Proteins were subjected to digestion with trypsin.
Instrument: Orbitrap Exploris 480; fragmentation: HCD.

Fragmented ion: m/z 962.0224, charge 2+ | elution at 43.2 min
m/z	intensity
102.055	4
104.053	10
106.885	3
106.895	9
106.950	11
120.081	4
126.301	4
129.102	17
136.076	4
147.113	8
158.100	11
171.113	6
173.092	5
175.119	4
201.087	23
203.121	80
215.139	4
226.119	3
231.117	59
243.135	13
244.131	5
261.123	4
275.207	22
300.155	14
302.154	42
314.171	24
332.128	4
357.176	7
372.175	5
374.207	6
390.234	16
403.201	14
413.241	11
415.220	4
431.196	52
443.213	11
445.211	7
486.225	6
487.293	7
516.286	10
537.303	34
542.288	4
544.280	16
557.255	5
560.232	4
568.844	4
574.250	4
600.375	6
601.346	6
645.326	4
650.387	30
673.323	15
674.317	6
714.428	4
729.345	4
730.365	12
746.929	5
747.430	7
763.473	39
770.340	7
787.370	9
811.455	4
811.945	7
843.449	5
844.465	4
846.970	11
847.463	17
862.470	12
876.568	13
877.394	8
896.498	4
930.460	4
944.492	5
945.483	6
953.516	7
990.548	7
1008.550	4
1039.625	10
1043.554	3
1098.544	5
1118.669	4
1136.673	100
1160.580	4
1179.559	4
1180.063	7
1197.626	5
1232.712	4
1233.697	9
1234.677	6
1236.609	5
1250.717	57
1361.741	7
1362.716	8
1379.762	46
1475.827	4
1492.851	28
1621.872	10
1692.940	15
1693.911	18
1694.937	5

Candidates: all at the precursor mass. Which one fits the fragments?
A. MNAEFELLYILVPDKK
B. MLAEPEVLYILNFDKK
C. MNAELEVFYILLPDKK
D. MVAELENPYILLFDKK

MVAELENPYILLFDKK, labeled D.

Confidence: 0.99
Assignments:
102.055	E immonium
104.053	M immonium
120.081	F immonium
129.102	y1-18
136.076	Y immonium
147.113	y1
171.113	VA internal
173.092	AE-28 internal
201.087	AE internal
203.121	a2
215.139	EL-28 internal
231.117	b2
243.135	EL internal
244.131	DK internal
261.123	PY internal
275.207	y2
300.155	VAE internal
302.154	b3
314.171	AEL internal
357.176	LEN internal
372.175	ELE internal
374.207	PYI internal
390.234	y3
403.201	a4
413.241	VAEL internal
431.196	b4
443.213	AELE internal
487.293	PYIL internal
516.286	a5
537.303	y4
544.280	b5
568.844	y9^2+
600.375	PYILL internal
645.326	a6
650.387	y5
673.323	b6
746.929	y12^2+
747.430	y12^2+ isotope
763.473	y6
770.340	b7-17
787.370	b7
811.455	y13^2+
846.970	y14^2+
876.568	y7
896.498	y15^2+
953.516	prec-17^2+
1039.625	y8
1118.669	y9-18
1136.673	y9
1160.580	b10
1232.712	y10-18
1233.697	y10-17
1250.717	y10
1361.741	y11-18
1362.716	y11-17
1379.762	y11
1475.827	y12-17
1492.851	y12
1621.872	y13
1692.940	y14